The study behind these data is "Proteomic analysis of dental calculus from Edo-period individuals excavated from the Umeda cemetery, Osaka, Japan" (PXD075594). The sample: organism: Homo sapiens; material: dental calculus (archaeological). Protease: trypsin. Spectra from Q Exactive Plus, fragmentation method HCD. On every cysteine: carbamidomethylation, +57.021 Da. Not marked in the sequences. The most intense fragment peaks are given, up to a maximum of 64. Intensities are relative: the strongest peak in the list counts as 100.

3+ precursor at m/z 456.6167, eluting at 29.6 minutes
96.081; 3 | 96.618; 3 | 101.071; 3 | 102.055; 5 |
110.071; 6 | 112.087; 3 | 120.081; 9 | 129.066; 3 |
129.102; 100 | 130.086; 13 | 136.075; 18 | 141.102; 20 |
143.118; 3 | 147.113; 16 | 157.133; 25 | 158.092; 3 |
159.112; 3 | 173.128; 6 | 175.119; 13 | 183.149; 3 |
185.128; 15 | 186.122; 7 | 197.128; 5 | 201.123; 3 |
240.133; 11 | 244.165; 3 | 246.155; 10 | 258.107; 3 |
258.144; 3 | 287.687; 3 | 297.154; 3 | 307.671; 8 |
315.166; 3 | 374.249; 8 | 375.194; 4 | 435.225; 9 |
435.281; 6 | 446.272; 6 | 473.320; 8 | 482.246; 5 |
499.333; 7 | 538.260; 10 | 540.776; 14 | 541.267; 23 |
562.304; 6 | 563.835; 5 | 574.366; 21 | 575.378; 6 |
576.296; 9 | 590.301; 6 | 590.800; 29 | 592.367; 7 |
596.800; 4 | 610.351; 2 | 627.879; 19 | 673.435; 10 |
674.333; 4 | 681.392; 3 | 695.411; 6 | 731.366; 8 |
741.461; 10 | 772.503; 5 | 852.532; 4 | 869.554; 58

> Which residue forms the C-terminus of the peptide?
Lysine, K.

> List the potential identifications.
- IAGQ(+0.98)KPVVTVARK	0.98

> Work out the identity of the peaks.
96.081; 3 [n/a] | 96.618; 3 [n/a] | 101.071; 3 [n/a] | 102.055; 5 [n/a] |
110.071; 6 [n/a] | 112.087; 3 [R-NH3 immonium] | 120.081; 9 [n/a] | 129.066; 3 [n/a] |
129.102; 100 [y1-H2O] | 130.086; 13 [y1-NH3] | 136.075; 18 [n/a] | 141.102; 20 [n/a] |
143.118; 3 [n/a] | 147.113; 16 [y1] | 157.133; 25 [a2] | 158.092; 3 [n/a] |
159.112; 3 [n/a] | 173.128; 6 [n/a] | 175.119; 13 [n/a] | 183.149; 3 [n/a] |
185.128; 15 [b2] | 186.122; 7 [n/a] | 197.128; 5 [n/a] | 201.123; 3 [n/a] |
240.133; 11 [n/a] | 244.165; 3 [n/a] | 246.155; 10 [n/a] | 258.107; 3 [internal AGQ(+0.98)] |
258.144; 3 [n/a] | 287.687; 3 [y5(2+)] | 297.154; 3 [n/a] | 307.671; 8 [n/a] |
315.166; 3 [internal GQ(+0.98)K] | 374.249; 8 [y3] | 375.194; 4 [n/a] | 435.225; 9 [n/a] |
435.281; 6 [y8(2+)] | 446.272; 6 [n/a] | 473.320; 8 [y4] | 482.246; 5 [n/a] |
499.333; 7 [y9(2+)] | 538.260; 10 [n/a] | 540.776; 14 [n/a] | 541.267; 23 [n/a] |
562.304; 6 [n/a] | 563.835; 5 [n/a] | 574.366; 21 [y5] | 575.378; 6 [n/a] |
576.296; 9 [n/a] | 590.301; 6 [n/a] | 590.800; 29 [n/a] | 592.367; 7 [n/a] |
596.800; 4 [n/a] | 610.351; 2 [n/a] | 627.879; 19 [y12(2+)] | 673.435; 10 [y6] |
674.333; 4 [n/a] | 681.392; 3 [n/a] | 695.411; 6 [b7] | 731.366; 8 [n/a] |
741.461; 10 [n/a] | 772.503; 5 [y7] | 852.532; 4 [y8-NH3] | 869.554; 58 [y8]

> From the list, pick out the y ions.
y1, y3, y4, y5, y6, y7, y8, y9 and y12.